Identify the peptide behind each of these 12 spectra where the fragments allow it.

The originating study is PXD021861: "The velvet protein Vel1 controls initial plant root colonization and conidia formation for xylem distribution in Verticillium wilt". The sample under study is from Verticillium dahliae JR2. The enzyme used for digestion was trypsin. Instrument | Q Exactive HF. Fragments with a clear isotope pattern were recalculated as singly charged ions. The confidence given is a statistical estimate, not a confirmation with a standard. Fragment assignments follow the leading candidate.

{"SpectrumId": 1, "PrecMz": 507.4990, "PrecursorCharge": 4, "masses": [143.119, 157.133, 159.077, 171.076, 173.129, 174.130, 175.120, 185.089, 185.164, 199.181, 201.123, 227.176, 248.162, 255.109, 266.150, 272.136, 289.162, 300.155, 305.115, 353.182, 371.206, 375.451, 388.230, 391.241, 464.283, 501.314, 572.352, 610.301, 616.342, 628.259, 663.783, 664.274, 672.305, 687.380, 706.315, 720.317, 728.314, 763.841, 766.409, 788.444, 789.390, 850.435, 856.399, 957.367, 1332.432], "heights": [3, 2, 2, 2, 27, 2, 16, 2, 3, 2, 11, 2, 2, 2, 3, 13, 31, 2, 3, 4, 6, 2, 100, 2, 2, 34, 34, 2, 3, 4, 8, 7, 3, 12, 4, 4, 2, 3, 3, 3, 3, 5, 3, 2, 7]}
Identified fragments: 175.12 y(1) +R, 289.16 y(2) +N, 388.23 y(3) +V, 501.31 y(4) +L, 572.35 y(5) +A, 687.38 y(6) +D, 850.44 y(7) +Y, 672.31 y(11)^2+, 201.12 b(2) +VT, 728.31 b(13)^2+, 763.84 b(14)^2+ +A, 272.14 y(2)-17, 371.21 y(3)-17, 663.78 y(11)-17^2+, 720.32 y(12)-17^2+, 856.40 y(15)-18^2+, 173.13 a(2), 300.16 internal DAL, 174.13 a(2) 13C
Best candidate: VTPSVSIPDDKYDALVNR plus a calcium ion in place of two protons (+37.947 Da), site not determined (0.90)

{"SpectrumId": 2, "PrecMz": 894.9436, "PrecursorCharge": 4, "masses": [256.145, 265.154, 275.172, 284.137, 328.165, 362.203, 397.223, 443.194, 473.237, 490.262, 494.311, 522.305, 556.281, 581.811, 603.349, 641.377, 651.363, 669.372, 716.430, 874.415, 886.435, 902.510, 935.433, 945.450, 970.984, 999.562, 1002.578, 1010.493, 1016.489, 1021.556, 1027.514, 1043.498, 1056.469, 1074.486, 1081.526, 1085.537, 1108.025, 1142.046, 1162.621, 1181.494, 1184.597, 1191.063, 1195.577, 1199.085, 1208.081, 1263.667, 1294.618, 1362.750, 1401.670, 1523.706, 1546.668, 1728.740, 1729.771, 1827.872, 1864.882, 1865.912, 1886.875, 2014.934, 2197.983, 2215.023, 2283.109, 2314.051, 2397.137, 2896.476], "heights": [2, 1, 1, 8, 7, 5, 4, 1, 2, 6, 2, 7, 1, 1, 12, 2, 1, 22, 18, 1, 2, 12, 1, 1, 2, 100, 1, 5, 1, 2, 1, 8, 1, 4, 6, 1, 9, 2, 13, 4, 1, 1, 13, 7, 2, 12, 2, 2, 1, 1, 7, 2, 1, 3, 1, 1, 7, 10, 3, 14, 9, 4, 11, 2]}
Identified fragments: 275.17 y(3) +GAK, 362.20 y(4) +S, 490.26 y(5) +Q, 603.35 y(6) +L, 716.43 y(7) +L, 902.51 y(8) +W, 999.56 y(9) +P, 1162.62 y(10) +Y, 581.81 y(10)^2+, 1263.67 y(11) +T, 1362.75 y(12) +V, 1827.87 y(16), 970.98 y(17)^2+ +L, 1027.51 y(18)^2+ +I, 2283.11 y(20) +ND, 1142.05 y(20)^2+, 522.31 b(5), 669.37 b(6) +F, 1010.49 b(9) +PED, 1081.53 b(10) +A, 1195.58 b(11) +N, 1294.62 b(12) +V, 1523.71 b(14) +ND, 1886.88 b(17) +ILD[Cation:Na], 2014.93 b(18) +Q, 1043.50 b(19)^2+ +A, 2215.02 b(20) +E, 1108.03 b(20)^2+, 2314.05 b(21) +V, 1208.08 b(22)^2+ +T, 473.24 y(5)-17, 651.36 b(6)-18, 935.43 b(17)-17^2+, 2197.98 b(20)-17, 2397.14 b(22)-18, 1199.09 b(22)-18^2+, 494.31 a(5), 641.38 a(6), 256.15 internal PW-28, 284.14 internal PW, 397.22 internal PWL
Best candidate: LASLHFPEDANVNDILDQAEVTYPWLLQSGAK + a sodium ion in place of a proton (+21.982 Da) (site open) (0.90)

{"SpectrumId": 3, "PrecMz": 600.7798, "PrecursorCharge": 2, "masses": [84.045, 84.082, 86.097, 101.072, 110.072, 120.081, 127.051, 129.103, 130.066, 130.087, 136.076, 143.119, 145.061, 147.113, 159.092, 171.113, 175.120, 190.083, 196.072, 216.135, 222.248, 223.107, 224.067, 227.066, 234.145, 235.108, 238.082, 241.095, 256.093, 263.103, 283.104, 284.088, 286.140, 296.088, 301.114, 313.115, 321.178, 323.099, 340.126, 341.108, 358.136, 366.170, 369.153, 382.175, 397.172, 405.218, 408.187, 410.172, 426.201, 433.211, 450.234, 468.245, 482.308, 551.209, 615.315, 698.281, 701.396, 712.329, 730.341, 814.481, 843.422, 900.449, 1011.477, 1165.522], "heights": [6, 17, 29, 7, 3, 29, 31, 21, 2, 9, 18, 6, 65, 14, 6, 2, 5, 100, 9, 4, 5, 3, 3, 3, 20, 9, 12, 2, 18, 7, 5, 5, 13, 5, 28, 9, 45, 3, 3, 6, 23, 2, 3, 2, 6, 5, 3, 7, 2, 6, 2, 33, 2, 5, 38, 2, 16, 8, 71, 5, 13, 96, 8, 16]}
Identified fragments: 147.11 y(1) +K, 234.15 y(2) +S, 321.18 y(3) +S, 468.25 y(4) +F, 615.32 y(5) +F, 730.34 y(6) +D, 843.42 y(7) +I, 900.45 y(8) +G, 301.11 b(2) +[Carbamidomethyl]-DQ, 358.14 b(3) +G, 129.10 y(1)-18, 130.09 y(1)-17, 216.14 y(2)-18, 450.23 y(4)-18, 712.33 y(6)-18, 1011.48 y(9)-17, 283.10 b(2)-18, 284.09 b(2)-17, 340.13 b(3)-18, 341.11 b(3)-17, 145.06 a(1), 143.12 internal GI-28, 171.11 internal GI, 235.11 internal FS, 263.10 internal DF, 286.14 internal GID, 382.18 internal FFS, 410.17 internal DFF, 433.21 internal GIDF, 84.05 immonium Q-17, 84.08 immonium K-17, 86.10 immonium L/I, 101.07 immonium Q, 120.08 immonium F
Best candidate: [Carbamidomethyl]-DQGIDFFSSK (0.50) or D[Carbamidomethyl]QGIDFFSSK (0.25)

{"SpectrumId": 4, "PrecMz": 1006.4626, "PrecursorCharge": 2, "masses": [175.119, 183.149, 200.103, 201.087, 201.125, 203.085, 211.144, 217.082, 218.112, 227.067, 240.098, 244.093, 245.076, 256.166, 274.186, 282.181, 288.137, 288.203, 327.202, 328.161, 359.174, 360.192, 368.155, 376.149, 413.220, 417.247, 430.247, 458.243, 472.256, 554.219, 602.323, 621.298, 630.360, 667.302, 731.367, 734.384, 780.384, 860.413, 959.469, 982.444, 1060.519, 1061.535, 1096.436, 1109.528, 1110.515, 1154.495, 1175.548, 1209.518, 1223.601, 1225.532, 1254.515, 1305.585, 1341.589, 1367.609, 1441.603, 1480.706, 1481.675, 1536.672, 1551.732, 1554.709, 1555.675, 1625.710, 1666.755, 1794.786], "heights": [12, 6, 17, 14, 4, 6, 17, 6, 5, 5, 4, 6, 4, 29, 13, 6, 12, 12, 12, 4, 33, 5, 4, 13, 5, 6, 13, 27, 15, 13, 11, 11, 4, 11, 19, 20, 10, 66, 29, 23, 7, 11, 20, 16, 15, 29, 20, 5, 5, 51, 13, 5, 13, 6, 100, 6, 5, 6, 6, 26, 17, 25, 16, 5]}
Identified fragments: 218.11 y(2) +QA, 1154.50 y(11), 1225.53 y(12) +A, 1441.60 y(14) +TD, 1554.71 y(15) +I, 1625.71 y(16) +A, 256.17 b(3) +VGV, 458.24 b(5) +MA, 1254.52 b(13), 1367.61 b(14) +I, 1480.71 b(15) +L, 1551.73 b(16) +A, 1666.76 b(17) +D, 200.10 y(2)-18, 201.09 y(2)-17, 328.16 y(3)-18, 1536.67 y(15)-18, 430.25 a(5), 244.09 internal DAG, 288.14 internal GVM, 359.17 internal GVMA
Best candidate: VGVMAITDAGDSDILADQQA plus a sodium ion in place of a proton (+21.982 Da), site not determined (0.90)
Protein match: Ribosomal protein eL8/eL30/eS12/Gadd45 domain-containing protein (BJF96_g7222, A0A2J8F5I0); Location: 91-110; Protein's organism: Verticillium dahliae

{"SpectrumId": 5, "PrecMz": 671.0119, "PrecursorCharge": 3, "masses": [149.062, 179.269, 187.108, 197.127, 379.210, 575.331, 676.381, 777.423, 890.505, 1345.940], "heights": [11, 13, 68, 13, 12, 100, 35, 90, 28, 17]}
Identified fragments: 379.21 y(3) +FGR, 575.33 y(5) +PV, 676.38 y(6) +T, 777.42 y(7) +T, 890.51 y(8) +L, 187.11 a(2), 197.13 internal PV
Best candidate: DVNAEEIYSVLTTPVFGR with an M+1 precursor (0.90)
Calculated monoisotopic mass: 2009.0106 Da; Intensity explained: 89%; Bond coverage: 5 of 17; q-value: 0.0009

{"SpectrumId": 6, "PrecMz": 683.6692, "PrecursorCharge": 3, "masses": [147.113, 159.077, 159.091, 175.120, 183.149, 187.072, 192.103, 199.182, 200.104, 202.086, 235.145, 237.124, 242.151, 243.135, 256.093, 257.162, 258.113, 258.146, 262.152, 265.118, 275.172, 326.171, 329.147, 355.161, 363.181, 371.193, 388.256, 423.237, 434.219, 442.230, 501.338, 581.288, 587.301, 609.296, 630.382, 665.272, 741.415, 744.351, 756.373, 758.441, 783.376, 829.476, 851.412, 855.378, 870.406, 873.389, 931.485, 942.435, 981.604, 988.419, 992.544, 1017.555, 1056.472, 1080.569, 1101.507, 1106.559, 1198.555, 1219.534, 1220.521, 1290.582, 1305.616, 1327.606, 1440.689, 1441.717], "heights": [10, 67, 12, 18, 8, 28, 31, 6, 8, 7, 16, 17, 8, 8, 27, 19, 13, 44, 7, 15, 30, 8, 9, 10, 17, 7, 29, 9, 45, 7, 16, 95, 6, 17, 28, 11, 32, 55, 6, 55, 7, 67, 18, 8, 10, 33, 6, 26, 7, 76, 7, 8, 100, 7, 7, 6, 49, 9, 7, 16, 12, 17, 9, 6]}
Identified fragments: 147.11 y(1) +K, 275.17 y(2) +Q, 388.26 y(3) +I, 501.34 y(4) +L, 630.38 y(5) +E, 758.44 y(6) +Q, 829.48 y(7) +A, 992.54 y(8) +Y, 931.49 y(16)^2+, 187.07 b(2) +DA, 609.30 b(6), 756.37 b(7) +F, 942.44 b(9) +GE, 1056.47 b(10) +N, 1219.53 b(11) +Y, 1290.58 b(12) +A, 257.16 y(2)-18, 258.15 y(2)-17, 741.42 y(6)-17, 256.09 b(3)-18, 355.16 b(4)-18, 159.08 a(2), 200.10 internal AQ, 242.15 internal IQ, 243.14 internal EL, 329.15 internal AQE, 371.19 internal QEL, 423.24 internal SVVH, 442.23 internal AQEL
Best candidate: DASVVHFGENYAQELIQK with an M+1 precursor (0.60) or DASVVHFGEN[Deamidated]YAQELIQK (0.30)

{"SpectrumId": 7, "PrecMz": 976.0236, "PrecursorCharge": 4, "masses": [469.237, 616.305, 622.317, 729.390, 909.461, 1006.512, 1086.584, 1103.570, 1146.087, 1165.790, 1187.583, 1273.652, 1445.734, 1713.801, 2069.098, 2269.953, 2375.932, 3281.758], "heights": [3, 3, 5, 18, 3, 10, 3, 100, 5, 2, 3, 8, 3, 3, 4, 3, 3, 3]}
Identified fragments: 622.32 y(6), 909.46 y(9) +SLS, 1006.51 y(10) +P, 1103.57 y(11) +P, 469.24 b(5), 616.31 b(6) +F, 729.39 b(7) +L
Best candidate: TGNPVFLPISTLLGSIGNQEAFEKLGLPPSLSPYGASK with an M+1 precursor (0.30) or TGNPVFLPISTLLGSIGN[Deamidated]QEAFEKLGLPPSLSPYGASK (0.25) or TGNPVFLPISTLLGSIGNQ[Deamidated]EAFEKLGLPPSLSPYGASK (0.05)

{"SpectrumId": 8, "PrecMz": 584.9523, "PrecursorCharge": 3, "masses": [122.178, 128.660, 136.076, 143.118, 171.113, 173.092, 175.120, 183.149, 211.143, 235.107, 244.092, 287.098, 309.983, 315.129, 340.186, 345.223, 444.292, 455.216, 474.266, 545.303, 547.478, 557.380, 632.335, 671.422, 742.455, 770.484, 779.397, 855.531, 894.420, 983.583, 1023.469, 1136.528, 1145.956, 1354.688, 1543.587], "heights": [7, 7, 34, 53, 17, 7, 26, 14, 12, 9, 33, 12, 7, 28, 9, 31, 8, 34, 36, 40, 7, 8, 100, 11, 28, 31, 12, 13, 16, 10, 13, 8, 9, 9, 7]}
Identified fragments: 175.12 y(1) +R, 345.22 y(3) +AV, 474.27 y(4) +E, 545.30 y(5) +A, 632.34 y(6) +S, 779.40 y(7) +F, 894.42 y(8) +D, 1023.47 y(9) +E, 171.11 b(2) +AV, 143.12 a(2), 183.15 internal PL-28, 211.14 internal PL, 235.11 internal FS, 340.19 internal PLE, 455.22 internal PLED, 136.08 immonium Y
Best candidate: AVEGYPLEDFSAEAVR (0.99)
Calculated monoisotopic mass: 1751.8366 Da; Intensity explained: 65%; Bond coverage: 9 of 15; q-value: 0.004; Protein match: ATP synthase subunit delta, mitochondrial (BJF96_g3344, A0A2J8C9C5); Location: 113-128; Protein's organism: Verticillium dahliae

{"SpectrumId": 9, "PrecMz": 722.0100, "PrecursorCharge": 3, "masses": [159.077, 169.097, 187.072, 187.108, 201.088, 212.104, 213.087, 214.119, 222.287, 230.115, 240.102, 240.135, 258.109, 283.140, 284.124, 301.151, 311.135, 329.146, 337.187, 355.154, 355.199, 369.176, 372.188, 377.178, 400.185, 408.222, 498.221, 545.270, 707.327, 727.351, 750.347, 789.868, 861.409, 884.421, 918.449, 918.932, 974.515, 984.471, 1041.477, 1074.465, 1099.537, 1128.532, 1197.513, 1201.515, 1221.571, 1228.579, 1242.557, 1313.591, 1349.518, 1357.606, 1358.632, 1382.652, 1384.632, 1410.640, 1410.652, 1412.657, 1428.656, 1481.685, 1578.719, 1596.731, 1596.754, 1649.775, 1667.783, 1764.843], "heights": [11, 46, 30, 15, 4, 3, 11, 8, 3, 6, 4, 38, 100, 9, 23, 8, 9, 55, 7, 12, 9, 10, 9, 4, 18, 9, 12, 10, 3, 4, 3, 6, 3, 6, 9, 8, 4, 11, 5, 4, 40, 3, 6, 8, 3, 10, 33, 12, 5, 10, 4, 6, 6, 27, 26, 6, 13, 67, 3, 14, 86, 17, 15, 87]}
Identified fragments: 187.11 y(2) +AP, 355.20 y(4) +PA, 1099.54 y(11), 1228.58 y(12) +E, 1357.61 y(13) +E, 1428.66 y(14) +A, 750.35 y(15)^2+ +A, 1596.75 y(16) +P, 1667.78 y(17) +A, 1764.84 y(18) +P, 918.45 y(19)^2+ +A, 187.07 b(2) +AD, 258.11 b(3) +A, 329.15 b(4) +A, 400.19 b(5) +A, 169.10 y(2)-18, 240.14 y(3)-18, 337.19 y(4)-18, 984.47 y(10)-18, 1410.65 y(14)-18, 1481.69 y(15)-18, 1578.72 y(16)-18, 789.87 y(16)-18^2+, 1649.78 y(17)-18, 240.10 b(3)-18, 311.14 b(4)-18, 159.08 a(2), 230.12 a(3), 301.15 a(4), 372.19 a(5), 201.09 internal AE, 214.12 internal AAA, 369.18 internal PAAE, 408.22 internal PAPAA, 498.22 internal PAAEE
Best candidate: ADAAAPAPAAEEPKAEEPAPAAP with a sodium ion in place of a proton (+21.982 Da) (unlocalised) (0.90)
Protein match: 14-3-3 domain-containing protein (BJF96_g7438, A0A2J8BWQ1); Location: 260-282; Protein's organism: Verticillium dahliae

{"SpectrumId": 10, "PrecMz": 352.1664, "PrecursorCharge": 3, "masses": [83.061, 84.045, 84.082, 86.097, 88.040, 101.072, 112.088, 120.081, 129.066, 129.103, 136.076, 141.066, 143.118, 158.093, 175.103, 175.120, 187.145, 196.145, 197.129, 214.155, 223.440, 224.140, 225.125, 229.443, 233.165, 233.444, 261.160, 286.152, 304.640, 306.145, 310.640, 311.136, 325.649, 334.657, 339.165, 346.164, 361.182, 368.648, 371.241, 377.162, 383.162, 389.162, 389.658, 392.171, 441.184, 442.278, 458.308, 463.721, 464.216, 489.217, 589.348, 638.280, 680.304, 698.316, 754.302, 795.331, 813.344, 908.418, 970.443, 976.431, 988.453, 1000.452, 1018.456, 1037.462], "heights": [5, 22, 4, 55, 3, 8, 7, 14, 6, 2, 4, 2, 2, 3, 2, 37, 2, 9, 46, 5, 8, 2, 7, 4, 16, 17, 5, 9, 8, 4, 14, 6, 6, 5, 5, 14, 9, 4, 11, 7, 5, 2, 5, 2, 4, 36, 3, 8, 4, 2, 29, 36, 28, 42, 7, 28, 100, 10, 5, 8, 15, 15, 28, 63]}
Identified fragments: 175.12 y(1) +R, 306.15 y(5)^2+, 698.32 y(6) +S, 233.44 y(6)^3+, 813.34 y(7) +D, 463.72 y(8)^2+ +L, 158.09 y(1)-17, 680.30 y(6)-18, 795.33 y(7)-18, 908.42 y(8)-18, 224.14 b(2)-18, 225.13 b(2)-17, 339.17 b(3)-18, 101.07 a(1), 214.16 a(2), 346.16 parent-18^3+, 84.05 immonium Q-17, 86.10 immonium L/I, 88.04 immonium D, 112.09 immonium R-17
Best candidate: QLDSIVGER with a calcium ion in place of two protons (+37.947 Da); the site is not settled (0.90)

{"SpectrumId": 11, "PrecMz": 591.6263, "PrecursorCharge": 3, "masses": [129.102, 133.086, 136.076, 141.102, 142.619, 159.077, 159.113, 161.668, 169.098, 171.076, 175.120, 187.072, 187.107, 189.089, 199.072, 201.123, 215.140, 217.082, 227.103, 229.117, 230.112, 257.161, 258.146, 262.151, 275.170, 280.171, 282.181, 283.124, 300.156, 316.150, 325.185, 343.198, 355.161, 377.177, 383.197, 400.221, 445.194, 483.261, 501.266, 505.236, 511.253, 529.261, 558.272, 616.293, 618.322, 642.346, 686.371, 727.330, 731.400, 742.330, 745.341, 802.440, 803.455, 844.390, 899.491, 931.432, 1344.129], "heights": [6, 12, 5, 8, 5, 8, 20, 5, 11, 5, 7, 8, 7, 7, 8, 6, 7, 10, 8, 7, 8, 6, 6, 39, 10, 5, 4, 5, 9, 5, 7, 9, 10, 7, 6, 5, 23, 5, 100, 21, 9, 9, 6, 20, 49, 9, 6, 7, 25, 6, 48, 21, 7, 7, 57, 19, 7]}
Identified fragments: 275.17 y(2) +QK, 501.27 y(4) +PE, 616.29 y(5) +D, 745.34 y(6) +E, 931.43 y(8) +SV, 187.07 b(2) +N[Deamidated]A, 300.16 b(3) +L, 529.26 b(5) +TQ, 642.35 b(6) +L, 129.10 y(1)-18, 257.16 y(2)-18, 258.15 y(2)-17, 483.26 y(4)-18, 727.33 y(6)-18, 283.12 b(3)-17, 383.20 b(4)-18, 511.25 b(5)-18, 159.08 a(2), 316.15 internal ESV, 325.19 internal LTQ-18, 343.20 internal LTQ, 355.16 internal PEQ, 445.19 internal ESVE
Best candidate: N[Deamidated]ALTQLAESVEDPEQK (0.90)
Calculated monoisotopic mass: 1771.8476 Da; Intensity explained: 45%; Bond coverage: 9 of 15; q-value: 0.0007

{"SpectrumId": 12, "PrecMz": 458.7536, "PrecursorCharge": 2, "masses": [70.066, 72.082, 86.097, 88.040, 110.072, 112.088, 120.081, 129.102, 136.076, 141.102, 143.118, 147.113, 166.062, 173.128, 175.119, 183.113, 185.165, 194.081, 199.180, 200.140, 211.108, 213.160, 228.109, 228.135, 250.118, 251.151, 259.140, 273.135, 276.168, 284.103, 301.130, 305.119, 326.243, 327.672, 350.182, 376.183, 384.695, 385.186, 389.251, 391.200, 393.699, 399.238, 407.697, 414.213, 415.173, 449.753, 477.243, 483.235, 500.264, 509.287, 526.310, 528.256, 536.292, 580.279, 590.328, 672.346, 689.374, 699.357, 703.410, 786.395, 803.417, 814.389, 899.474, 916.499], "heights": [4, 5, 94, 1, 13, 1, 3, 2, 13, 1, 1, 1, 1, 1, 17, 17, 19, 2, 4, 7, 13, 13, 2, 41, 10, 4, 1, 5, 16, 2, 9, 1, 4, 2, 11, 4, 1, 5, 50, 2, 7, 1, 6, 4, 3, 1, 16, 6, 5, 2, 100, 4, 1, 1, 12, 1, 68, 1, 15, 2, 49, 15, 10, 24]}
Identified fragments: 175.12 y(1) +R, 276.17 y(2) +T, 389.25 y(3) +L, 526.31 y(4) +H, 689.37 y(5) +Y, 803.42 y(6) +N, 228.14 b(2) +LN, 391.20 b(3) +Y, 528.26 b(4) +H, 259.14 y(2)-17, 509.29 y(4)-17, 672.35 y(5)-17, 786.40 y(6)-17, 393.70 y(6)-17^2+, 211.11 b(2)-17, 200.14 a(2), 500.26 a(4), 449.75 parent-18^2+, 916.50 parent, 251.15 internal HL, 273.14 internal YH-28, 301.13 internal YH, 414.21 internal YHL, 415.17 internal NYH, 86.10 immonium L/I, 110.07 immonium H, 112.09 immonium R-17, 136.08 immonium Y
Best candidate: LNYHLTR (0.99)
Calculated monoisotopic mass: 915.4926 Da; Intensity explained: 73%; Bond coverage: 6 of 6; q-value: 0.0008